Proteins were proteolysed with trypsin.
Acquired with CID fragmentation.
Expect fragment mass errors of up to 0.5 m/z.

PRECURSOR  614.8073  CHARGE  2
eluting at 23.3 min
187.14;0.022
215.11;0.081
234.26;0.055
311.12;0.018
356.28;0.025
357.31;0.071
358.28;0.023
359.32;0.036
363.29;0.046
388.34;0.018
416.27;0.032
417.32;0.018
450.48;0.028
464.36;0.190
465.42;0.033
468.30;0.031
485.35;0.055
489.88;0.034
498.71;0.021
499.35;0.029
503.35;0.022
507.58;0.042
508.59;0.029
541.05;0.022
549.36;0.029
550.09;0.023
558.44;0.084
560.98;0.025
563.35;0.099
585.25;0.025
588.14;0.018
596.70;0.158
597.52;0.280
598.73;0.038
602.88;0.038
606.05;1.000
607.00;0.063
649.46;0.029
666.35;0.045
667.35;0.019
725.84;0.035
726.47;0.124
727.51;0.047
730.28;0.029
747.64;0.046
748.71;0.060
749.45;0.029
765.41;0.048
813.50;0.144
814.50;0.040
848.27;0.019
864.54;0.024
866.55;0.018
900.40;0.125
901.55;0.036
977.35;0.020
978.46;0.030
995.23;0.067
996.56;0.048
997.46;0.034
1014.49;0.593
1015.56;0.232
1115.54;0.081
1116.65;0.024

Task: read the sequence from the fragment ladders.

The 2+ precursor ion, m/z 614.8073, has neutral mass 1227.600 Da.

Reading from the C-terminal end, the y series starts at water plus a proton (19.018):
y2 234.26: +215.24 = tentatively K/Q + S, or N + T, order unknown
y3 363.29: +129.03 = E
y4 464.36: +101.07 = T
y5 563.35: +98.99 = V
y6 726.47: +163.12 = Y
y7 813.50: +87.03 = S
y8 900.40: +86.90 = S
y9 1014.49: +114.09 = N
y10 1115.54: +101.05 = T
Final y -> MH+: 113.07 = L/I

The b ions, taken from the N-terminus, build up from a proton (1.007):
b2 215.11: +214.10 = tentatively D + V, or L/I + T, order unknown
b4 416.27: +201.16 = tentatively N + S, order unknown
b5 503.35: +87.08 = S
b6 666.35: +163.00 = Y
b7 765.41: +99.06 = V
b8 866.55: +101.14 = T
The whole peptide (MH+ - H2O) lies 344.05 above the last b ion, matching a gap (residues unknown)

These singly charged ions give only part of the sequence: LTNSSYVTE<215.24>. Any L could be I.

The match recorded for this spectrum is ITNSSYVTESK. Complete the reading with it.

215.24 = SK (calculated 215.127)
Peptide mass: 1227.598 Da (calculated).

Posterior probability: 0.99
Assignments: 606.05 p-H2O++, 1014.49 y9, 1015.56 y9 isotope, 464.36 y4, 813.50 y7, 900.40 y8, 726.47 y6, 563.35 y5, 558.44 y10++, 1115.54 y10, 215.11 b2, 234.26 y2, 485.35 b5-H2O, 765.41 b7, 996.56 y9-H2O, 727.51 y6 isotope, 363.29 y3, 666.35 b6, 814.50 y7 isotope, 901.55 y8 isotope, 465.42 y4 isotope, 416.27 b4, 978.46 b9-NH3, 649.46 b6-NH3, 1116.65 y10 isotope, 187.14 a2, 503.35 b5, 977.35 b9-H2O, 667.35 b6 isotope, 866.55 b8, 311.12 b3-H2O